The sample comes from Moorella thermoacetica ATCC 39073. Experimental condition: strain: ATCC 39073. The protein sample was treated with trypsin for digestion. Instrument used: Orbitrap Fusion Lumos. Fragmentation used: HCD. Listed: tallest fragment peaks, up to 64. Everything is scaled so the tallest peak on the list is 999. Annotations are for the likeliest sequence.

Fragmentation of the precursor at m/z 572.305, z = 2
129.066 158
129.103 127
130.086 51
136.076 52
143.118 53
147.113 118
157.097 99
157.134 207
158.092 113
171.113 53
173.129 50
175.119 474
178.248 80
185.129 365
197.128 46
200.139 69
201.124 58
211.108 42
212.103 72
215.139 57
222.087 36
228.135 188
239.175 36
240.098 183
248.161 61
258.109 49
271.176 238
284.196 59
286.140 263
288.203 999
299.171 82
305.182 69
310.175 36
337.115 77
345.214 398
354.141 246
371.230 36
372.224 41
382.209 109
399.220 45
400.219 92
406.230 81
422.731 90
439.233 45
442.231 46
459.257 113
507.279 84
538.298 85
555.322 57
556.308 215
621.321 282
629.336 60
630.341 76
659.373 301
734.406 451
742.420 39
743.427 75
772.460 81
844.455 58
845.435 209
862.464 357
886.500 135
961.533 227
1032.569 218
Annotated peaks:
129.103 → y1-H2O
130.086 → y1-NH3
147.113 → y1
240.098 → b2-H2O
248.161 → y2
258.109 → b2
345.214 → y3
354.141 → b3-H2O
442.231 → y4-NH3
459.257 → y4
659.373 → y6
772.460 → y7
886.500 → y8
Peptide: EQNLSLNPTK
Chance of being right: 99%
Lower-ranked matches: none
PTMs: none
Chemical formula: C48H82N14O18
Theoretical neutral mass: 1142.5932 Da
Cleavages seen: 7 of 9
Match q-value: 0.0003
Precursor neutral mass: 1142.595 Da